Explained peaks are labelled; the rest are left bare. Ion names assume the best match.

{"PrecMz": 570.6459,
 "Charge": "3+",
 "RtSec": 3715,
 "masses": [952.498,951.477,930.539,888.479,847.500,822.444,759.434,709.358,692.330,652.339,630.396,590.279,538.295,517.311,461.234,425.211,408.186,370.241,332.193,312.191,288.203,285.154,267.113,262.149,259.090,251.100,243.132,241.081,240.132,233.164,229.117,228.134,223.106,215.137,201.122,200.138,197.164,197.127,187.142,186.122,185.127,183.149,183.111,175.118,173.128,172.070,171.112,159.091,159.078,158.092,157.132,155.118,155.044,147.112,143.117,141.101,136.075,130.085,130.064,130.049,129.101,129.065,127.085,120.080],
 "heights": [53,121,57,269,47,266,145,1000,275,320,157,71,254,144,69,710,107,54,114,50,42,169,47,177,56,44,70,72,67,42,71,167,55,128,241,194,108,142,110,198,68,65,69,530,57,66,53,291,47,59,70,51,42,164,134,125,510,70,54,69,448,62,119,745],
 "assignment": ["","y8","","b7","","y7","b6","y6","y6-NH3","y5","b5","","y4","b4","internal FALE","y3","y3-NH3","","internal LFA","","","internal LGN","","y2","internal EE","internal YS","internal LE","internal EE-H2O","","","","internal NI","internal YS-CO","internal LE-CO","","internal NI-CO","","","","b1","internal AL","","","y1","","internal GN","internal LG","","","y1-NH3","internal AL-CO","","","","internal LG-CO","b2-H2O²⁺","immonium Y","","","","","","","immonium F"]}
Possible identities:
#1 (+57.02)-KLFALEELGNIYSR | 60%
#2 K(+57.02)LFALEELGNIYSR | 5%
The site of the modification is ambiguous.

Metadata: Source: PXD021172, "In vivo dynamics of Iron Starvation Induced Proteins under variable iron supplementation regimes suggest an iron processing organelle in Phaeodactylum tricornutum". Taxonomy: Phaeodactylum tricornutum. Experimental condition: material: cells. Proteins were proteolysed with trypsin. Instrument = Q Exactive Plus.